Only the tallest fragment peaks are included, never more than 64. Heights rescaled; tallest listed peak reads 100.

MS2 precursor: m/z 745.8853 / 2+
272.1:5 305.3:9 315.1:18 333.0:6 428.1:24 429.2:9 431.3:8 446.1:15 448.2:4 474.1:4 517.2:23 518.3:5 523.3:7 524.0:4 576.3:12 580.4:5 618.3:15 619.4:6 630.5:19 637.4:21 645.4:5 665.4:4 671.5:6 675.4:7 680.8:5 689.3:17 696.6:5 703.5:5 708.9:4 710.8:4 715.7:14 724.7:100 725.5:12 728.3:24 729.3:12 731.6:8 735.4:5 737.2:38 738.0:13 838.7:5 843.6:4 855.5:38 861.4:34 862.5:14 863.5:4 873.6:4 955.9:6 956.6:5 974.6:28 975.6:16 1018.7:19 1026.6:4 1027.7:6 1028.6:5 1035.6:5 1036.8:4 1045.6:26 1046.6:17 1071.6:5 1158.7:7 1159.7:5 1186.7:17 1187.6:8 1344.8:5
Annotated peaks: p-18^2 (737.2); y8 (861.4); y9 (974.6); y10 (1045.6); y7-18 or b7-17 (728.3); b4-18 (428.1); b5 (517.2); b6 or y12^2 (630.5); b3-18 (315.1); b11 (1186.7); y10 iso1 (1046.6); y9 iso1 (975.6); b4 (446.1); y8 iso1 (862.5); y5 (576.3); b4-18 iso1 (429.2); y3 (305.3); y8^2 (431.3); b11 iso1 (1187.6); y10^2 (523.3); y6 (675.4); y10-18 (1027.7); b3 (333.0); b5 iso1 (518.3); b10 (1071.6); b13 (1344.8); y8-18 (843.6)
Best hit: [Carbamyl]-GMTLAIDAVRDTGK (0.85)
Modified residues: carbamylation on the N-terminus | Calculated mass: 1489.7559 Da | Precursor mass error: +0.1 ppm | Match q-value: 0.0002 | Protein match: Pyruvate carboxylase (pyc, Q9KWU4) | Residues: 656-669 | Species: Bacillus subtilis | Residues the ladder does not order: G1-T3, D7-A8, T12-G13

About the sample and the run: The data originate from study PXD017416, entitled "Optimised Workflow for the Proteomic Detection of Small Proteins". Organism of origin: Bacillus subtilis subsp. subtilis str. 168. Experimental condition: strain: 168 trp+; material: cells; extract: Lys-C digest; method: LTQ Orbitrap Elite, CID. These are CID spectra. Fragments were measured at unit resolution, so match them within 0.5 m/z.